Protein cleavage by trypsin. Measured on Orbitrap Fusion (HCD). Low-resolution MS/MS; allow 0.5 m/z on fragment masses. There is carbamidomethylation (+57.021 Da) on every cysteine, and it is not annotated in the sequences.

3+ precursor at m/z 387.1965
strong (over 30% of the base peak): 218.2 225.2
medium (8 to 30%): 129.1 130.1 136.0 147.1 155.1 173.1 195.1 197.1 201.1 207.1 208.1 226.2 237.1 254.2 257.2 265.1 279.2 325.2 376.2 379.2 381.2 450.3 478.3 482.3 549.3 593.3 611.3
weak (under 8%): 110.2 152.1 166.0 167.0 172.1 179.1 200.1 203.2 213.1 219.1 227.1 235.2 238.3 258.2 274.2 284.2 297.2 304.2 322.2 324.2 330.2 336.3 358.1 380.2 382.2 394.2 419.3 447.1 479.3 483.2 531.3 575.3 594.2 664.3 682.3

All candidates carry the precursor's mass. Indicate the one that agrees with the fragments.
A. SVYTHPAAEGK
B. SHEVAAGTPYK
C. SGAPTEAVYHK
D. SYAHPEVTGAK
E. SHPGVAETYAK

E

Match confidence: 99%
Peak assignments: 129.1 -> y1-H2O; 136.0 -> imm(Y); 147.1 -> y1; 197.1 -> a2; 200.1 -> y2-H2O; 207.1 -> b2-H2O; 218.2 -> y2; 225.2 -> b2; 304.2 -> b3-H2O; 322.2 -> b3; 379.2 -> b4; 380.2 -> b4 13C; 381.2 -> y3; 478.3 -> b5; 479.3 -> b5 13C; 482.3 -> y4; 483.2 -> y4 13C; 531.3 -> b6-H2O; 549.3 -> b6; 593.3 -> y5-H2O; 611.3 -> y5; 682.3 -> y6